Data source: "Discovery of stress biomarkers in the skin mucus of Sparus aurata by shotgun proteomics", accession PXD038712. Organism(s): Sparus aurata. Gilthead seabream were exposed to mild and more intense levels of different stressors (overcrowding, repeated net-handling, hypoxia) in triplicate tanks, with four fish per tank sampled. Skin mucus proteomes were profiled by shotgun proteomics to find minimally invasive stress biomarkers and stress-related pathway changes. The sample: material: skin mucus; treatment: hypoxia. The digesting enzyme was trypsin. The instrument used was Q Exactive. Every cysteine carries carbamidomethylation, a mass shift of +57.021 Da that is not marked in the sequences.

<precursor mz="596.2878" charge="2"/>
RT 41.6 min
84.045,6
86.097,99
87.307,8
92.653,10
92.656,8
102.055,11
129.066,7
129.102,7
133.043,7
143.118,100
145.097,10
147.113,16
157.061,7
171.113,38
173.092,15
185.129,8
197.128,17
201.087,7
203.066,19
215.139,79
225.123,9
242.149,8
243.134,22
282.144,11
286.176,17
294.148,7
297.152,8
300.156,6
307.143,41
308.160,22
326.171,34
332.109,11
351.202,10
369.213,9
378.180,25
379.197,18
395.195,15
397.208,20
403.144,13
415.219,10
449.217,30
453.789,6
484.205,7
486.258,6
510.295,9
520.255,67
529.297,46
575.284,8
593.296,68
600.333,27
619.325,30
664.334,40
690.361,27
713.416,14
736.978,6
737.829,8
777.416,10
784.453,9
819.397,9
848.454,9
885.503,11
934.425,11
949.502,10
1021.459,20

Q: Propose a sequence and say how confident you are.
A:
#1 GLSDEAVAAACK - confident

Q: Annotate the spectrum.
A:
- 84.045: imm(E-H2O)
- 86.097: imm(L/I)
- 102.055: imm(E)
- 129.102: y1-H2O
- 133.043: imm(C(cam))
- 143.118: a2
- 147.113: y1
- 171.113: b2
- 173.092: EA-CO internal
- 201.087: EA internal
- 203.066: SD internal
- 242.149: AVA internal
- 282.144: EAV-H2O internal
- 300.156: EAV internal
- 307.143: y2
- 332.109: SDE internal
- 378.180: y3
- 403.144: SDEA internal
- 449.217: y4
- 484.205: b5-H2O
- 520.255: y5
- 619.325: y6
- 690.361: y7
- 819.397: y8
- 934.425: y9
- 1021.459: y10
Further peaks fit a co-eluting peptide: EITALAPTTM(+15.99)K (2+, m/z 596.32): b2 243.134, y2 294.148, y3 395.195, b4 415.219, y5 593.296, y6 664.334, y7 777.416, y8 848.454, y9 949.502